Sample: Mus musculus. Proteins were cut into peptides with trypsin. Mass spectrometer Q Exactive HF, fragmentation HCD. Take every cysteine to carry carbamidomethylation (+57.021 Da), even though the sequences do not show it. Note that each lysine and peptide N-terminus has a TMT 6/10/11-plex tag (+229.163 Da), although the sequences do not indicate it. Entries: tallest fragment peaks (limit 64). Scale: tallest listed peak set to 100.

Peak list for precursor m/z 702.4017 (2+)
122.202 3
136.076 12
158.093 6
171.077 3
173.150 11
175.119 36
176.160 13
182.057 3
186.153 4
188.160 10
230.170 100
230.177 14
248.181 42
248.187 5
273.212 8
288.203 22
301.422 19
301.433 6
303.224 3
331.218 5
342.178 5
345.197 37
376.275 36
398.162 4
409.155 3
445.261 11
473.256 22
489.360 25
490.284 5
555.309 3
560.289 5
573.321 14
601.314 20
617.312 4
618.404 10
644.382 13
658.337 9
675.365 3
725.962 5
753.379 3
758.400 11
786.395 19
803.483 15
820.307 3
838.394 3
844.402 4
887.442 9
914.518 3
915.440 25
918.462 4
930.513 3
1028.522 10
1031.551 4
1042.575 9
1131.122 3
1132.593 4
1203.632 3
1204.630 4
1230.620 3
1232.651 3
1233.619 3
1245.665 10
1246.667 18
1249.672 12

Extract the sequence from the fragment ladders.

In neutral form, the 2+ precursor at m/z 702.4017 has a mass of 1402.789 Da.

We read the y series from the C-terminus, starting from water plus a proton (19.018):
y1 376.275: +357.257 = K(+229.16)
y2 489.360: +113.085 = L/I
y3 618.404: +129.044 = E
y5 803.483: +185.079 = a gap that could be A + N, or G + Q
What is left from the last y ion to MH+: 600.31 = an unread stretch

Reading the b ions from the N-terminus, with a proton (1.007) as the start:
b1 345.197: +344.190 = D with the terminal +229.16
b2 473.256: +128.059 = Q
b3 601.314: +128.058 = Q
b4 658.337: +57.023 = G
b5 786.395: +128.058 = Q
b6 915.440: +129.045 = E
b7 1028.522: +113.082 = L/I
Delta (MH+ - H2O - last b): 357.26 = K(+229.16)

The spectrum is assigned to DQQGQELK, calculated mass 1402.782 Da. The mass differences alone cannot distinguish L from I.

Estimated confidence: confident
Peak identities:
230.170  whole tag
345.197  b1
376.275  y1
915.440  b6
489.360  y2
473.256  b2
601.314  b3
786.395  b5
803.483  y5
573.321  a3
445.261  a2
758.400  a5
618.404  y3
1028.522  b7
658.337  b4
1042.575  y7-NH3
887.442  a6
914.518  y6-NH3